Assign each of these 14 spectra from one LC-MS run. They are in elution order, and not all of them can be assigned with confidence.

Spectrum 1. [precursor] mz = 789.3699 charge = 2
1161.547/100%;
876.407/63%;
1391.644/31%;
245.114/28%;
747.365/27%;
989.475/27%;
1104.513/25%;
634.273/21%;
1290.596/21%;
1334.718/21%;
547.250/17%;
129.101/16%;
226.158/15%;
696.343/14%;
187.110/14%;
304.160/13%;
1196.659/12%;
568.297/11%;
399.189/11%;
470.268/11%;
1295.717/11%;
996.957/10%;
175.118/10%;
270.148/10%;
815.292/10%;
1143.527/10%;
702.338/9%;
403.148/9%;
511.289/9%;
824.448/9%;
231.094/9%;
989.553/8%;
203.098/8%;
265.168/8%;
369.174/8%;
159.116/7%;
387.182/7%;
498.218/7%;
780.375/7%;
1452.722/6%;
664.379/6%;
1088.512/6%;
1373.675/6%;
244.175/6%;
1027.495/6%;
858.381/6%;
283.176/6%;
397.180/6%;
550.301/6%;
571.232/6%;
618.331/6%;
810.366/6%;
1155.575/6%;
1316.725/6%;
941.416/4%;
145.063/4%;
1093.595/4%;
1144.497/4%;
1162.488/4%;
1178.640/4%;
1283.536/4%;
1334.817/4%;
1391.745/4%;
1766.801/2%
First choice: SVTEGDIELSNEER
Certainty: 99%
Calculated monoisotopic mass: 1576.7217 Da
Precursor mass error: +2.3 ppm
Peak labels:
m/z 175.118: y1
m/z 304.160: y2
m/z 547.250: y4
m/z 634.273: y5
m/z 747.365: y6
m/z 876.407: y7
m/z 989.475: y8
m/z 1104.513: y9
m/z 1161.547: y10
m/z 1290.596: y11
m/z 1391.644: y12
m/z 187.110: b2
m/z 702.338: b7
m/z 858.381: y7-H2O
m/z 1143.527: y10-H2O
m/z 1144.497: y10-NH3
m/z 270.148: b3-H2O
m/z 399.189: b4-H2O
m/z 571.232: b6-H2O
m/z 780.375: prec-H2O++
m/z 403.148: internal TEGD

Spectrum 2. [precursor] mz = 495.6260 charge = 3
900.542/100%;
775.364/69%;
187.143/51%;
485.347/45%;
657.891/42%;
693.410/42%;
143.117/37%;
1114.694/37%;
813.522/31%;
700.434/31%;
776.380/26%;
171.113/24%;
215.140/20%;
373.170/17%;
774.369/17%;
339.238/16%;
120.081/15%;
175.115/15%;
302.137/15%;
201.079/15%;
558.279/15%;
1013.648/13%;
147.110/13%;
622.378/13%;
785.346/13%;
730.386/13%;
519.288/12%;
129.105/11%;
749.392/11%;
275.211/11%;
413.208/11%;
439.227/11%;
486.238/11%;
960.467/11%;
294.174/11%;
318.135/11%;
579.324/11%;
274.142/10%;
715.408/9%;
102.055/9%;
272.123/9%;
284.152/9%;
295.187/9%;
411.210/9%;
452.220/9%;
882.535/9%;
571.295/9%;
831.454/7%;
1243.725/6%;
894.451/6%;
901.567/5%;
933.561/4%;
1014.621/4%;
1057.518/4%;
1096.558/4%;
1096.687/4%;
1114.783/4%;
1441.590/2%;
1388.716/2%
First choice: VAAETLSLSQPLKK
Certainty: 99%
Calculated monoisotopic mass: 1483.8610 Da
Precursor mass error: -3.2 ppm
Peak labels:
m/z 147.110: y1
m/z 275.211: y2
m/z 485.347: y4
m/z 700.434: y6
m/z 813.522: y7
m/z 900.542: y8
m/z 1013.648: y9
m/z 1114.694: y10
m/z 1243.725: y11
m/z 622.378: y11++
m/z 657.891: y12++
m/z 693.410: y13++
m/z 171.113: b2
m/z 882.535: y8-H2O
m/z 1096.687: y10-H2O
m/z 143.117: a2
m/z 187.143: internal TL-CO
m/z 215.140: internal TL
m/z 272.123: internal AAE
m/z 302.137: internal AET
m/z 339.238: internal PLK
m/z 373.170: internal AAET
m/z 102.055: imm. E

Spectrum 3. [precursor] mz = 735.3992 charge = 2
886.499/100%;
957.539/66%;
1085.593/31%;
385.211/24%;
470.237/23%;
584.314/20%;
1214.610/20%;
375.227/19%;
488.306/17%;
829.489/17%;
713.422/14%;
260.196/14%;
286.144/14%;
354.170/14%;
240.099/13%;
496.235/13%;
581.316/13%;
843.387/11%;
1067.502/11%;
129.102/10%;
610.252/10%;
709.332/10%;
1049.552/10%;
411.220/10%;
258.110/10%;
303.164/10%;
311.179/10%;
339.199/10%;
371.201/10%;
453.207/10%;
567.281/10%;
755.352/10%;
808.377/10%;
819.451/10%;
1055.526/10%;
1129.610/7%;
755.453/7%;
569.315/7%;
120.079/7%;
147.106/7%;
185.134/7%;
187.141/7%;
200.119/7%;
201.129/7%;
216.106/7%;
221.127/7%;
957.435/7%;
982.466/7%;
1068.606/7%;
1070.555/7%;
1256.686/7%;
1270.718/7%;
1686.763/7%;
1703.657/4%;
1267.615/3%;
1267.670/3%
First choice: VGVEQAGGQGVIDLK
Certainty: 98%
Calculated monoisotopic mass: 1468.7886 Da
Precursor mass error: -3.2 ppm
Peak labels:
m/z 260.196: y2
m/z 375.227: y3
m/z 488.306: y4
m/z 829.489: y8
m/z 886.499: y9
m/z 957.539: y10
m/z 1085.593: y11
m/z 385.211: b4
m/z 584.314: b6
m/z 496.235: b5-NH3
m/z 567.281: b6-NH3
m/z 129.102: a2
m/z 240.099: internal EQ-H2O
m/z 258.110: internal EQ

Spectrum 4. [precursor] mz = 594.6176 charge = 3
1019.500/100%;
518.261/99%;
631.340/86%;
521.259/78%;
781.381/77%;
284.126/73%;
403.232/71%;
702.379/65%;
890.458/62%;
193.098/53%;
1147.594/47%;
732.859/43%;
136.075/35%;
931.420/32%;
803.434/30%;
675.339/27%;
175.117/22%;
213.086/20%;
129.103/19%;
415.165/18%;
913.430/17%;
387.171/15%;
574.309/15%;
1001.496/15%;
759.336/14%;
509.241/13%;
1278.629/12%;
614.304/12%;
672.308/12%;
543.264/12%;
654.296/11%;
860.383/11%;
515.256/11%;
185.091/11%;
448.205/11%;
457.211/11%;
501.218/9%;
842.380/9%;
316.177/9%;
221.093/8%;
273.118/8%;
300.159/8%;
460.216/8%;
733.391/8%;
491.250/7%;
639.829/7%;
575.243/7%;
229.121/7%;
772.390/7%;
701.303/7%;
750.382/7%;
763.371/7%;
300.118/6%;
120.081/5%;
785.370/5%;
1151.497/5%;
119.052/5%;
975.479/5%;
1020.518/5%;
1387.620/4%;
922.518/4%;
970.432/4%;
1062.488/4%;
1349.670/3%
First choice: GYPDAMKESTAIDLDR
Certainty: 99%
Calculated monoisotopic mass: 1780.8302 Da
Precursor mass error: +0.5 ppm
From protein: Uncharacterized protein LOC109067517 isoform X1 (LOC109067517, A0A9Q9Y7S7)
Protein positions: 220-235
Peak labels:
m/z 175.117: y1
m/z 403.232: y3
m/z 518.261: y4
m/z 631.340: y5
m/z 316.177: y5++
m/z 702.379: y6
m/z 803.434: y7
m/z 890.458: y8
m/z 1019.500: y9
m/z 1147.594: y10
m/z 574.309: y10++
m/z 1278.629: y11
m/z 639.829: y11++
m/z 1349.670: y12
m/z 675.339: y12++
m/z 732.859: y13++
m/z 781.381: y14++
m/z 521.259: y14+++
m/z 221.093: b2
m/z 1151.497: b11
m/z 273.118: y2-NH3
m/z 614.304: y5-NH3
m/z 1001.496: y9-H2O
m/z 415.165: b4-H2O
m/z 193.098: a2
m/z 185.091: internal PD-CO
m/z 213.086: internal PD
m/z 284.126: internal PDA
m/z 543.264: internal PDAMK
m/z 136.075: imm. Y

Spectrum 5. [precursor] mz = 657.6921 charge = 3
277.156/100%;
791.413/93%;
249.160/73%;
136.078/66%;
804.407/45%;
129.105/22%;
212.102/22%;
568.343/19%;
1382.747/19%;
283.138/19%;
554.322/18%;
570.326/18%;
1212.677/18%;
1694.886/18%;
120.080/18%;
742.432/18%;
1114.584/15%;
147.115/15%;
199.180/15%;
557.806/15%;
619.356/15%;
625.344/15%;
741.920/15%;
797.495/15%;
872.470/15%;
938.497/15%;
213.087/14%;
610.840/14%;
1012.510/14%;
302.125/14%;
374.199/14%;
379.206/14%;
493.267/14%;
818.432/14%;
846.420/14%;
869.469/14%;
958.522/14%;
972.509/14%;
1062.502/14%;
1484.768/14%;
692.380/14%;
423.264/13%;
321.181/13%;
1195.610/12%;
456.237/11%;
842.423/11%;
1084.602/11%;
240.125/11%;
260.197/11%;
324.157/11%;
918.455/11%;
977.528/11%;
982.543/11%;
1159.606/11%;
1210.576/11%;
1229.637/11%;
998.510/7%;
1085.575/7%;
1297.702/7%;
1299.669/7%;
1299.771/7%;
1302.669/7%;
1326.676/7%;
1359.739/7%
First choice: YLIPNASQAESKVFYLK
Certainty: 99%
Calculated monoisotopic mass: 1970.0513 Da
Precursor mass error: +1.6 ppm
Peak labels:
m/z 147.115: y1
m/z 260.197: y2
m/z 423.264: y3
m/z 570.326: y4
m/z 797.495: y6
m/z 1084.602: y9
m/z 1212.677: y10
m/z 1299.669: y11
m/z 1484.768: y13
m/z 791.413: y14++
m/z 1694.886: y15
m/z 277.156: b2
m/z 1302.669: b12
m/z 869.469: b8-H2O
m/z 692.380: b13-H2O++
m/z 249.160: a2
m/z 212.102: internal PN
m/z 283.138: internal PNA
m/z 120.080: imm. F
m/z 136.078: imm. Y

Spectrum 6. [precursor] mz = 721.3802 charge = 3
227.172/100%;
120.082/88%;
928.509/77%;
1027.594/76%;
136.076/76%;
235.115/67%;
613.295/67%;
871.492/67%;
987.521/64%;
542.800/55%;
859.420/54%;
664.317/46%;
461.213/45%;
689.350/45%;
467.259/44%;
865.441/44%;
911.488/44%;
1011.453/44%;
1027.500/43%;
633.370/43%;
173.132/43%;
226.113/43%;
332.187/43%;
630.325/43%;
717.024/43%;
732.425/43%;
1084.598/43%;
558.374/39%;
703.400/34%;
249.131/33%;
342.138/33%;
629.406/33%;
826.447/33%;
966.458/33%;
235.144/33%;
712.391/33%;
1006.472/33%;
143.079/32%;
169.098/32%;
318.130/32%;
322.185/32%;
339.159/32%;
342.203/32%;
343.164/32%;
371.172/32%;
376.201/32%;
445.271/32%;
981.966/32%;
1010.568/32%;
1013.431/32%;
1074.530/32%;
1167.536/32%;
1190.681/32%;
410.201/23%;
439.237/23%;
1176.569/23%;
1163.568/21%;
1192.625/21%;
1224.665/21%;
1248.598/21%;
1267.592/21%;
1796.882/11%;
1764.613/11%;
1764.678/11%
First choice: AAAEYPGAQLYVGGNAALIGQK
Certainty: 90%
Calculated monoisotopic mass: 2161.1168 Da
Precursor mass error: +0.9 ppm
Peak labels:
m/z 332.187: y3
m/z 445.271: y4
m/z 629.406: y6
m/z 871.492: y9
m/z 928.509: y10
m/z 1027.594: y11
m/z 143.079: b2
m/z 343.164: b4
m/z 342.203: y7-NH3++
m/z 911.488: y10-NH3
m/z 1010.568: y11-NH3
m/z 467.259: internal PGAQL
m/z 136.076: imm. Y

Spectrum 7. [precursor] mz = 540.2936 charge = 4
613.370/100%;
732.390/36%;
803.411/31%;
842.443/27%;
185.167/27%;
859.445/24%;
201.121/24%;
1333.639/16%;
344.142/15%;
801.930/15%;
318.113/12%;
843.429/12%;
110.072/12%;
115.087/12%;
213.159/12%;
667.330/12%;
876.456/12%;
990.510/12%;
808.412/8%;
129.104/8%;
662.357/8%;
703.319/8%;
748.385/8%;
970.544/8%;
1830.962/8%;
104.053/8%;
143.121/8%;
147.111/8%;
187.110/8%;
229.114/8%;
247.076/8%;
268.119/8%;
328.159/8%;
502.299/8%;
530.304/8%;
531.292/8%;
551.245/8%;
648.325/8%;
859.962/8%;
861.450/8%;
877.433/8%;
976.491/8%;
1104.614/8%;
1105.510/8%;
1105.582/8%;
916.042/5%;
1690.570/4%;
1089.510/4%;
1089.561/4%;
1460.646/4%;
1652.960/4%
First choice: VLDLDLFRTDKGGDPEIVR
Certainty: 90%
Calculated monoisotopic mass: 2157.1430 Da
Precursor mass error: +1.1 ppm
Peak labels:
m/z 613.370: y5
m/z 842.443: y8
m/z 970.544: y9
m/z 801.930: y14++
m/z 859.445: y15++
m/z 1830.962: y16
m/z 213.159: b2
m/z 877.433: b16-H2O++
m/z 185.167: a2
m/z 344.142: internal DLD

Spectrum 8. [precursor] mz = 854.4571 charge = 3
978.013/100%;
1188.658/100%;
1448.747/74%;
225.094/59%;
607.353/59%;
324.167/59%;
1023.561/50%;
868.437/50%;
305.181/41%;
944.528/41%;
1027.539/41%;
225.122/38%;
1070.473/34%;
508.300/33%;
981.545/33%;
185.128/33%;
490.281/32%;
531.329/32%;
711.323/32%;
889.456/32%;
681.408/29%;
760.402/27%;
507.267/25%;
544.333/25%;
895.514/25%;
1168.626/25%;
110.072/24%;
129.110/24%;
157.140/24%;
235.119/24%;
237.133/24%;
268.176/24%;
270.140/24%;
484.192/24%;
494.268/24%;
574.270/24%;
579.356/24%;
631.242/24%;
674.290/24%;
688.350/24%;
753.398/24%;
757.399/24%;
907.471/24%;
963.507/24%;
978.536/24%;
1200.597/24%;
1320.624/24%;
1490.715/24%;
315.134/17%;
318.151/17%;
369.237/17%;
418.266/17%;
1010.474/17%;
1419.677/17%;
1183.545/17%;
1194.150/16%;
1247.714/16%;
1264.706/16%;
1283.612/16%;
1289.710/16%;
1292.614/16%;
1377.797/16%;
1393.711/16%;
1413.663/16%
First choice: LAVSHVPHSGKPQELLDMFGISAK
Certainty: 90%
Calculated monoisotopic mass: 2560.3472 Da
Precursor mass error: +0.9 ppm
Peak labels:
m/z 305.181: y3
m/z 418.266: y4
m/z 753.398: y7
m/z 1448.747: y13
m/z 978.013: y18++
m/z 1027.539: y19++
m/z 185.128: b2
m/z 607.353: b6
m/z 963.507: y9-H2O
m/z 490.281: b5-H2O
m/z 324.167: internal VSH
m/z 507.267: internal PHSGK
m/z 110.072: imm. H

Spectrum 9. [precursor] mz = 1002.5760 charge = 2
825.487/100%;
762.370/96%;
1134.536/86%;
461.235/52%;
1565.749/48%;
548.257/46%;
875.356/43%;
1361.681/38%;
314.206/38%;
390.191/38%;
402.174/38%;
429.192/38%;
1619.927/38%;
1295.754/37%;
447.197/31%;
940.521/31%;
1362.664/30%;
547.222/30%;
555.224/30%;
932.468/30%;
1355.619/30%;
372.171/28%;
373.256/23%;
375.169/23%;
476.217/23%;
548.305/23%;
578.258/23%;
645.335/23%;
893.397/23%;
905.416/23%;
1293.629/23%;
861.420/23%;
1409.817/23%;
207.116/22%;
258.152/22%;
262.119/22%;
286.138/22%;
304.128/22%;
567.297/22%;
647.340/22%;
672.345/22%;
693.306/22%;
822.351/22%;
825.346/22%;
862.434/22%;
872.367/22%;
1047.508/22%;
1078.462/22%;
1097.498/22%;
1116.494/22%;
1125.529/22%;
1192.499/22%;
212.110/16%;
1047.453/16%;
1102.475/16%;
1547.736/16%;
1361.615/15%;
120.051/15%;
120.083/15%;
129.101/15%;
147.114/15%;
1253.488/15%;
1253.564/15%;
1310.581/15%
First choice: SLLAPLNLEIDPNIQVVR
Certainty: 90%
Calculated monoisotopic mass: 2003.1415 Da
Precursor mass error: -2.0 ppm
Peak labels:
m/z 373.256: y3
m/z 825.487: y7
m/z 940.521: y8
m/z 1295.754: y11
m/z 1619.927: y14
m/z 314.206: b3

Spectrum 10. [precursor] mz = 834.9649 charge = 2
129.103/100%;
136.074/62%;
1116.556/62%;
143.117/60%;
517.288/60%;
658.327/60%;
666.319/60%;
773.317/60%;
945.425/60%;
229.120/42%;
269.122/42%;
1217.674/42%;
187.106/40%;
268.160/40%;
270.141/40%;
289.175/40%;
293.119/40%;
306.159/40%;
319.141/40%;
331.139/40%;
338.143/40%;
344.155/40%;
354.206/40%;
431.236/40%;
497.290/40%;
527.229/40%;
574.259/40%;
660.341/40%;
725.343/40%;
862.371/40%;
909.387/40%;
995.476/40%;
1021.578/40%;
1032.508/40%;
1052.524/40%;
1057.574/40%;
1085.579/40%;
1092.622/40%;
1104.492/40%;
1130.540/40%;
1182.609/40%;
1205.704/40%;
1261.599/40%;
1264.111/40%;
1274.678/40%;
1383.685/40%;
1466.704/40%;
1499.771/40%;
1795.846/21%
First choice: no confident match

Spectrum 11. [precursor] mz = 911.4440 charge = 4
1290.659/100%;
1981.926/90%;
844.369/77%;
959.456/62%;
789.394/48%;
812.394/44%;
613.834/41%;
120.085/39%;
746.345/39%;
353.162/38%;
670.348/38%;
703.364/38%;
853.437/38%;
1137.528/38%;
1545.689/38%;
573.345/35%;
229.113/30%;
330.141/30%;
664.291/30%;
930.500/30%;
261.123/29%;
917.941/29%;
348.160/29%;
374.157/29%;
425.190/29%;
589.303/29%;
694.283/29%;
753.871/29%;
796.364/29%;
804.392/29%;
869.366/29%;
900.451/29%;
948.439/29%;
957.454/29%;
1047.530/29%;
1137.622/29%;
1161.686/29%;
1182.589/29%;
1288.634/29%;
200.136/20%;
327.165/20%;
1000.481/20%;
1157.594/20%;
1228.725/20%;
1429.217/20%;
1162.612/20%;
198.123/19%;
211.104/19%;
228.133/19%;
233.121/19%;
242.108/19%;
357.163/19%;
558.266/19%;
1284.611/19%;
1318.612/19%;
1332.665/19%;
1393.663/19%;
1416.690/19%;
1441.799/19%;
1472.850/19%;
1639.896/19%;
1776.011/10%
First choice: unknown

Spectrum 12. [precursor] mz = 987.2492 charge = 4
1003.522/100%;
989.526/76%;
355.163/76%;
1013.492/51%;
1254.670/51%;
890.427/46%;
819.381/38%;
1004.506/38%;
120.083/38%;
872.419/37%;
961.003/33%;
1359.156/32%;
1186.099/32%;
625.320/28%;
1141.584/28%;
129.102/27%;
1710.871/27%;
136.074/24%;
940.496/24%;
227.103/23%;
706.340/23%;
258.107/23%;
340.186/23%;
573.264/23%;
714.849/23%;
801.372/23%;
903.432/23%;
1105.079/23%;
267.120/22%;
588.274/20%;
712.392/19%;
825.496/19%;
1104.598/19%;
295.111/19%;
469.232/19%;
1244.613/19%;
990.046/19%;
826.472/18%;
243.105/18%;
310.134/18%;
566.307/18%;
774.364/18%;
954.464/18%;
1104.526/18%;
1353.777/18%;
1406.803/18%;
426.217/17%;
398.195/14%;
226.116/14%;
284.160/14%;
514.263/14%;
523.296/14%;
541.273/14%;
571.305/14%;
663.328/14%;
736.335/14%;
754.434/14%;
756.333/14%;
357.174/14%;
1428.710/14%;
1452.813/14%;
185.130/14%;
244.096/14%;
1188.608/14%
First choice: AILGGEYDALPEQAFYMVGPIEEVVLKAEKLAEEHS
Certainty: 90%
Calculated monoisotopic mass: 3944.9758 Da
Precursor mass error: -2.0 ppm
Peak labels:
m/z 243.105: y2
m/z 1013.492: y9
m/z 1141.584: y10
m/z 571.305: y10++
m/z 1254.670: y11
m/z 1452.813: y13
m/z 1710.871: y15
m/z 961.003: y17++
m/z 989.526: y18++
m/z 1104.598: y20++
m/z 1186.099: y21++
m/z 185.130: b2
m/z 819.381: b8
m/z 890.427: b9
m/z 1003.522: b10
m/z 1428.710: b14
m/z 523.296: b6-H2O
m/z 801.372: b8-H2O
m/z 872.419: b9-H2O
m/z 227.103: internal PE
m/z 258.107: internal EQ
m/z 295.111: internal YM
m/z 340.186: internal LPE
m/z 355.163: internal PEQ
m/z 469.232: internal PIEE
m/z 573.264: internal PEQAF
m/z 736.335: internal PEQAFY
m/z 120.083: imm. F
m/z 136.074: imm. Y

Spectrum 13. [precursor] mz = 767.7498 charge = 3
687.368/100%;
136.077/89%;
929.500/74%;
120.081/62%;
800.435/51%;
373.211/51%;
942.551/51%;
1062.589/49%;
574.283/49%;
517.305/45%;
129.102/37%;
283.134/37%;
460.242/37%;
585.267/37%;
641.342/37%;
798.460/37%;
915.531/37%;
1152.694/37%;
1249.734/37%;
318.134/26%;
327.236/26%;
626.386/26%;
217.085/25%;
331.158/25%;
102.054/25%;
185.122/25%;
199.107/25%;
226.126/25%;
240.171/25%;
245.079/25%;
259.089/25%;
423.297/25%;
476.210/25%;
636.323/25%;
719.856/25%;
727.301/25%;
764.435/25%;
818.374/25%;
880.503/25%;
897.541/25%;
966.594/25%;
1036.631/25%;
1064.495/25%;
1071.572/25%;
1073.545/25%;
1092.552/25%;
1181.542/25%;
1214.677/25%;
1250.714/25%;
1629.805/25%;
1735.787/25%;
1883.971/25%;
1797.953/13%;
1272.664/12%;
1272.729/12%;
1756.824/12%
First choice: LGLALNFSVFFYEILNSPEK
Certainty: 90%
Calculated monoisotopic mass: 2300.2093 Da
Precursor mass error: +7.9 ppm
Peak labels:
m/z 373.211: y3
m/z 460.242: y4
m/z 574.283: y5
m/z 687.368: y6
m/z 800.435: y7
m/z 929.500: y8
m/z 1092.552: y9
m/z 915.531: b9
m/z 1062.589: b10
m/z 129.102: y1-H2O
m/z 798.460: b8-H2O
m/z 102.054: imm. E
m/z 120.081: imm. F
m/z 136.077: imm. Y

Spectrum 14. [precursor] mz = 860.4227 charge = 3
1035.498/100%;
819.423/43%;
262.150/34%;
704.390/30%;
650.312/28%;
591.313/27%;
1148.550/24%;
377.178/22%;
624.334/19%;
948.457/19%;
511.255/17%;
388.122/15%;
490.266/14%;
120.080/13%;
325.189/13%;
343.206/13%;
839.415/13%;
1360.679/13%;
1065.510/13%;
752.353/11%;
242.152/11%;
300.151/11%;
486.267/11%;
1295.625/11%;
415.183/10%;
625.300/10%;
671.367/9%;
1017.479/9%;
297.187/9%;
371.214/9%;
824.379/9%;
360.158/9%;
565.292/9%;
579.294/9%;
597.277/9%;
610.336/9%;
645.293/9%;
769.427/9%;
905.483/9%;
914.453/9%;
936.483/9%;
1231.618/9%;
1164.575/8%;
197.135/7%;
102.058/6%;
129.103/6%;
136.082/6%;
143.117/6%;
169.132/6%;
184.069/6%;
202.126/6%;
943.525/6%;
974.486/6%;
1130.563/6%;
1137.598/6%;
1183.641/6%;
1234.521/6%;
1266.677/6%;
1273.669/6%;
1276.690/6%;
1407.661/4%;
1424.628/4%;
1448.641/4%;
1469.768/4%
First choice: DAIQTIVGDLEEM(ox)ISEDITLDSR
Certainty: 90%
Calculated monoisotopic mass: 2578.2320 Da
Precursor mass error: +5.5 ppm
Peak labels:
m/z 262.150: y2
m/z 377.178: y3
m/z 490.266: y4
m/z 591.313: y5
m/z 704.390: y6
m/z 819.423: y7
m/z 948.457: y8
m/z 1035.498: y9
m/z 1295.625: y11
m/z 300.151: b3
m/z 360.158: y3-NH3
m/z 1017.479: y9-H2O
m/z 1130.563: y10-H2O
m/z 1231.618: y11-CH4SO
m/z 511.255: b5-H2O
m/z 624.334: b6-H2O
m/z 1137.598: b11-H2O
m/z 242.152: internal IQ
m/z 415.183: internal GDLE

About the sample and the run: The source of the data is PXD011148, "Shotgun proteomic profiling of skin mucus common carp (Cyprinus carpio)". Derived from Cyprinus carpio. Recorded for this sample: material: skin mucus; treatment: Ichthyophthirius multifiliis exposure by cohabitation; time: 9 days post-exposure; group: exposed 9 days. The protease used was trypsin. Instrument | TripleTOF 5600.